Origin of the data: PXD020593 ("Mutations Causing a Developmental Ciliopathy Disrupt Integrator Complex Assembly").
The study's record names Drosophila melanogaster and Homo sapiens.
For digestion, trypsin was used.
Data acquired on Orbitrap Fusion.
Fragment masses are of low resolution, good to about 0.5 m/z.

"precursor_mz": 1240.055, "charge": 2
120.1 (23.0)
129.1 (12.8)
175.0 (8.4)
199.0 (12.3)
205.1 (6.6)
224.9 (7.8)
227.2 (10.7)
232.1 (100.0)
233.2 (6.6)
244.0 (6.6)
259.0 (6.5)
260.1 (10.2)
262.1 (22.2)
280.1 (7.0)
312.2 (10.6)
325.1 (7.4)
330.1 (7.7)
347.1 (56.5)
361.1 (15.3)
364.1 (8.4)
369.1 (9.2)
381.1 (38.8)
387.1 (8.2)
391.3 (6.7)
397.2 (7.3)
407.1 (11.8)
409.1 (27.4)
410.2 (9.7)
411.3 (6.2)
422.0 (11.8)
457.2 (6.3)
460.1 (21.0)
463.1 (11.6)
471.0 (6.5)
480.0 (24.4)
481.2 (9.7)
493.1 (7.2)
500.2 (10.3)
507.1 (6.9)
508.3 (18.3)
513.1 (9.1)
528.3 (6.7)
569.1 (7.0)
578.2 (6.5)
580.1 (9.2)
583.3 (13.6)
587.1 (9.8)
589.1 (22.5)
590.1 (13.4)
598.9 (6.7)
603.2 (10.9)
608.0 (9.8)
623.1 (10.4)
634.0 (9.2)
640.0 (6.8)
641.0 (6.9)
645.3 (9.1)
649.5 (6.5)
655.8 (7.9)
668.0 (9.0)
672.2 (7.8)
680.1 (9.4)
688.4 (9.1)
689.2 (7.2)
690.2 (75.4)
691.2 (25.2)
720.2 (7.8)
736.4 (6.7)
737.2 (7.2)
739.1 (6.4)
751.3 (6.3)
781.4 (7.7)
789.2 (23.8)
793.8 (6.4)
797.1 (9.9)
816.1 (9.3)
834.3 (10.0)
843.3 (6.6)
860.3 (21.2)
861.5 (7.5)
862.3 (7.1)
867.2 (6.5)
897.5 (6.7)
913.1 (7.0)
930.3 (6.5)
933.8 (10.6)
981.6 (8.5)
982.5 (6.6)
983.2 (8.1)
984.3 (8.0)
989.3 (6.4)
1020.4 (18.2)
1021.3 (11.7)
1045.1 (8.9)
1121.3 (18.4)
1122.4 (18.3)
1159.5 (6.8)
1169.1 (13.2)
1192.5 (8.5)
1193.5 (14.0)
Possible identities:
1. GFGFVC[+57.0215]FNAASEATC[+57.0215]AVTELN[+0.9840]GR	98%
Modifications: carbamidomethylation on C6, carbamidomethylation on C15 and deamidation on N21 | Formula: C106H159N29O36S2 | Theoretical neutral mass: 2478.0944 Da | Share of listed intensity explained: 45% | Backbone bonds with an ion: 14 of 22 | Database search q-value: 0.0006 | Protein match: Polyadenylate-binding protein (pAbp, P21187) | Location: 328-350 | Measured neutral mass: 2478.095 Da | Stretches of unproven order: G1-F2, C6-E12, A13-T14
Explained peaks: y1+ 175.0; y2+ 232.1; y3+ 347.1; y4+ 460.1; y5+ 589.1; y6+ 690.2; y7+ 789.2; y8+ 860.3; y9+ 1020.4; y11+ 1192.5; b2+ 205.1; b3+ 262.1; b4+ 409.1; b5+ 508.3; y3-NH3+ 330.1; y6-H2O+ 672.2; y8-NH3+ 843.3; b3-H2O+ 244.0; b9-NH3+ 983.2; a4+ 381.1; imm. F 120.1; b4+ M+1 410.2; y6+ M+1 691.2; y9+ M+1 1021.3